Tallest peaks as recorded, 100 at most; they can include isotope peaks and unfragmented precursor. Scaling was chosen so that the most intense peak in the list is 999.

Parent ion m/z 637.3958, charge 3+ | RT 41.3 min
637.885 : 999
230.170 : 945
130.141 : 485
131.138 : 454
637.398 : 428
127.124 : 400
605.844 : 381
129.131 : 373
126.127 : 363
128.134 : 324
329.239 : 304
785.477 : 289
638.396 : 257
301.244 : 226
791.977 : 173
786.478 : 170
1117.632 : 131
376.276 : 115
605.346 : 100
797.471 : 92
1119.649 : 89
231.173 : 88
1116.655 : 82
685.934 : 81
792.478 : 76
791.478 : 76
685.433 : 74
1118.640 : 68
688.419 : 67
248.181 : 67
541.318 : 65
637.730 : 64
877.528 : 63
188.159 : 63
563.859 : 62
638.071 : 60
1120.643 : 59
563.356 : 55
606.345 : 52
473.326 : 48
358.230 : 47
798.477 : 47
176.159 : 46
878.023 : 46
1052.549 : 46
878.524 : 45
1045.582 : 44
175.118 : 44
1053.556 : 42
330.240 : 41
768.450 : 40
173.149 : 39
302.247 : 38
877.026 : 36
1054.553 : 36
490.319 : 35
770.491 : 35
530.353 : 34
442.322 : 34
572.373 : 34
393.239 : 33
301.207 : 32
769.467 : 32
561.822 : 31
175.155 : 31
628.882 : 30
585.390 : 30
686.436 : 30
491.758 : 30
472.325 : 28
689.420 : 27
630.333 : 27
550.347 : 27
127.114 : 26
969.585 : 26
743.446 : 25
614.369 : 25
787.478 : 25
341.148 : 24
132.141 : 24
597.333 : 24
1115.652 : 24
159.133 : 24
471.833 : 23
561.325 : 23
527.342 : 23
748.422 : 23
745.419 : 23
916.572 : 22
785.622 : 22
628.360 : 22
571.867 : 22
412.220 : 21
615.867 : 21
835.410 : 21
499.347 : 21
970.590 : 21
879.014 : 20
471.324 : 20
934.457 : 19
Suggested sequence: [+229.1629]-VPDGAVK[+229.1629]PPTNK[+229.1629]
Match probability: 0.99
Other possibilities: none close
Modified residues: a TMT 6/10/11-plex tag on the N-terminus, a TMT 6/10/11-plex tag on K7 and a TMT 6/10/11-plex tag on K12
Elemental formula: C78[13C]12H151N18[15N]3O23
Monoisotopic mass: 1909.1605 Da
Mass error: +2.6 ppm
Share of listed intensity explained: 60%
Cleavages seen: 7 of 11
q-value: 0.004
Observed mass: 1909.166 Da
Stretches of unproven order: P2-D3, G4-V6, P9-T10
What each peak is:
ion	m/z
tag reporter	126.127
tag reporter	127.124
tag reporter	128.134
tag reporter	129.131
tag reporter	130.141
tag reporter	131.138
tag reporter iso1	132.141
whole tag	230.170
whole tag iso1	231.173
a1	301.244
a1 iso1	302.247
b1	329.239
b1 iso1	330.240
int PDGA	341.148
y1	376.276
y5²⁺	393.239
y2	490.319
b3	541.318
b7²⁺	563.356
b7²⁺ iso1	563.859
y6²⁺	571.867
int GAVK[+229.1629]	585.390
precursor³⁺	637.398
precursor³⁺ iso1	637.730
precursor³⁺ iso2	638.071
y9²⁺	685.433
y9²⁺ iso1	685.934
y9²⁺ iso2	686.436
y4	688.419
y4 iso1	689.420
b6	768.450
y5	785.477
y5 iso1	786.478
y5 iso2	787.478
y11²⁺	791.478
int PDGAVK[+229.1629]	797.471
int PDGAVK[+229.1629] iso1	798.477

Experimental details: Organisms in this study: Homo sapiens and Mus musculus. Sample details: method: TMT isobaric labelling, high pH reversed-phase fractionation, nanoLC-MS/MS DDA; fraction: fraction 3. Enzymatic digestion was performed using trypsin. The spectra were recorded with HCD fragmentation.